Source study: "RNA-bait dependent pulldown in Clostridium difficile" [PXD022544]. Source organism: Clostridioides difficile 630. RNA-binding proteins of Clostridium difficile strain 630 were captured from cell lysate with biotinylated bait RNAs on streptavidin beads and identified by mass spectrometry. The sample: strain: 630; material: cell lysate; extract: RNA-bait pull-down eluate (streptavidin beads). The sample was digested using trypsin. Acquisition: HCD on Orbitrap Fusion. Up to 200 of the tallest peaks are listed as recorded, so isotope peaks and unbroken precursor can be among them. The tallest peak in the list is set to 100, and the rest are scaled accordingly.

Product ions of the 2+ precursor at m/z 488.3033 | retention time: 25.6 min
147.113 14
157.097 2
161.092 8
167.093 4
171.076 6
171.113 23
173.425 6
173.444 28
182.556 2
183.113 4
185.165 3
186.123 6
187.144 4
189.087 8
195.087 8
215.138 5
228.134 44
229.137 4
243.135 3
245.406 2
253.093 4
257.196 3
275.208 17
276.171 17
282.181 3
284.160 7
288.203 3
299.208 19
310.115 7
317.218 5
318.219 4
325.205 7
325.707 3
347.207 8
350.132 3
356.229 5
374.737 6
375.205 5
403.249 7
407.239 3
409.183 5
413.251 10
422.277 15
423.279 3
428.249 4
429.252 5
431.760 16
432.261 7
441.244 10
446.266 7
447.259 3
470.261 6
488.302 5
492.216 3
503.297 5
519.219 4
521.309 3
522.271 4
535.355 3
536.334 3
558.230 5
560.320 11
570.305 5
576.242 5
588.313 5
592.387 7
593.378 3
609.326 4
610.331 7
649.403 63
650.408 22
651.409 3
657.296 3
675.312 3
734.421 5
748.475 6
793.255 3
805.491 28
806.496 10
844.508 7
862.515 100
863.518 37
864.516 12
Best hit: IGGVGGLFKK, probability 99%
Formula: C46H78N12O11
Precursor mass error: +0.8 ppm
Explained intensity: 64%
Cleavages seen: 9 of 9
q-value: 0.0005
Measured neutral mass: 974.592 Da
Order taken from the database: none
Interpreted peaks:
147.113  y(1)
157.097  int(GV)
171.113  b(2)
228.134  b(3)
229.137  b(3) isotope
257.196  y(2)-H2O
275.208  y(2)
276.171  int(FK)
325.205  y(6)++
325.707  y(6)++ isotope
374.737  y(7)++
375.205  int(GGLF)
403.249  y(8)++
413.251  a(6)
422.277  y(3)
423.279  y(3) isotope
431.760  y(9)++
432.261  y(9)++ isotope
441.244  b(6)
488.302  prec++
535.355  y(4)
592.387  y(5)
649.403  y(6)
650.408  y(6) isotope
651.409  y(6) 2nd isotope
748.475  y(7)
805.491  y(8)
806.496  y(8) isotope
862.515  y(9)
863.518  y(9) isotope
864.516  y(9) 2nd isotope